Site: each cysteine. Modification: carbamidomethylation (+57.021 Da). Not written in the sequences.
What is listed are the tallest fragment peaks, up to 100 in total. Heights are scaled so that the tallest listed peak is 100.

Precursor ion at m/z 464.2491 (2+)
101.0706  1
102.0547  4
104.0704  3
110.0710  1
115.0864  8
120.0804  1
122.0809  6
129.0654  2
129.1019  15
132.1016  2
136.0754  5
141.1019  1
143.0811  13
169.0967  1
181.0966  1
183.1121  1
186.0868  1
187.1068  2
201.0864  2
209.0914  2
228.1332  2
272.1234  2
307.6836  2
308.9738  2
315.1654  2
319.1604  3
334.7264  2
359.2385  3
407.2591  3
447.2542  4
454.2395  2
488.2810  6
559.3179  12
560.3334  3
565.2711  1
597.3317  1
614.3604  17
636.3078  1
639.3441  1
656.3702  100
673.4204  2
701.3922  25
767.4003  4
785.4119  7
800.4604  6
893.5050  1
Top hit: AAEPAERAL 99%
Modified residues: none
Calculated monoisotopic mass: 926.4821 Da
Mass error: +1.6 ppm
Observed mass: 926.484 Da
Peak assignments: Imm-E (102.0547) | a2 (115.0864) | y1 (132.1016) | int PA-28 (141.1019) | b2 (143.0811) | int PA (169.0967) | int AE (201.0864) | b3 (272.1234) | y3 (359.2385) | int PAER (454.2395) | y4 (488.2810) | y5 (559.3179) | y6-17 (639.3441) | y6 (656.3702) | y7-18 (767.4003) | y7 (785.4119)
Another precursor seems to contribute: GAVSPRQTL [z=2] - b2 (129.0654) | b3 (228.1332) | b4 (315.1654) | y5 (614.3604) | y6 (701.3922) | y7 (800.4604)

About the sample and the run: Experimental condition: organism: Homo sapiens infected with Mycobacterium bovis BCG; strain: THP-1; material: macrophage-like cells (PMA-differentiated); treatment: infection with BCG-GFP; extract: HLA class I-bound peptides (W6/32 immunoprecipitation); fraction: pooled odd HPLC fractions. These are peptides measured without any protease digest. MS/MS acquired on Orbitrap Fusion Lumos.